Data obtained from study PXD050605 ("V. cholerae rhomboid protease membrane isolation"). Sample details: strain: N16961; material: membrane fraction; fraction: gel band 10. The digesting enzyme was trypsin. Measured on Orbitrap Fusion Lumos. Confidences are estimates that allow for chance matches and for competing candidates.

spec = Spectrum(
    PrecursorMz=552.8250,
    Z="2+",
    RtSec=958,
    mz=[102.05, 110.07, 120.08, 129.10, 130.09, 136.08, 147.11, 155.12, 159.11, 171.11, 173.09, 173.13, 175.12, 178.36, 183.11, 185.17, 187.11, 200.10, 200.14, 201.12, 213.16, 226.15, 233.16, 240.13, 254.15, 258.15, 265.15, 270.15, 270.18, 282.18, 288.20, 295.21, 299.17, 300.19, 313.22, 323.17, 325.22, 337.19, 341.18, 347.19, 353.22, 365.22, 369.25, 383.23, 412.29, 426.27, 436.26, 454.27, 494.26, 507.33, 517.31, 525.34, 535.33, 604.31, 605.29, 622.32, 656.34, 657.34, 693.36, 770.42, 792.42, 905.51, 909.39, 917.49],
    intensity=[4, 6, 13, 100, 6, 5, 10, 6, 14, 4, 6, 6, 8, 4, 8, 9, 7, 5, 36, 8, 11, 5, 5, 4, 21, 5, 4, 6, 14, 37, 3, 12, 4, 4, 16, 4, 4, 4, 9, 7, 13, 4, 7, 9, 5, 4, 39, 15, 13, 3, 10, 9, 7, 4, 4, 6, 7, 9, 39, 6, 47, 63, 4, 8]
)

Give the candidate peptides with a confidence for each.
AKLVAQFAEK
ID confidence: 99%

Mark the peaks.
147.11 [y1+]; 347.19 [y3+]; 494.26 [y4+]; 622.32 [y5+]; 693.36 [y6+]; 792.42 [y7+]; 905.51 [y8+]; 517.31 [y9++]; 200.14 [b2+]; 313.22 [b3+]; 412.29 [b4+]; 129.10 [y1-H2O+]; 130.09 [y1-NH3+]; 258.15 [y2-H2O+]; 604.31 [y5-H2O+]; 605.29 [y5-NH3+]; 183.11 [b2-NH3+]; 295.21 [b3-H2O+]; 233.16 [b5-H2O++]; 299.17 [internal VAQ]; 102.05 [immonium E]; 120.08 [immonium F]

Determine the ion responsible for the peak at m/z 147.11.
The peak at m/z 147.11 is the ion y1+, which here means the last residue (K), charge 1+.

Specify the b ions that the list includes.
b2, b3 and b4.

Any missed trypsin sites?
1 (after K2).

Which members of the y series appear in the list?
y1, y3, y4, y5, y6, y7, y8 and y9.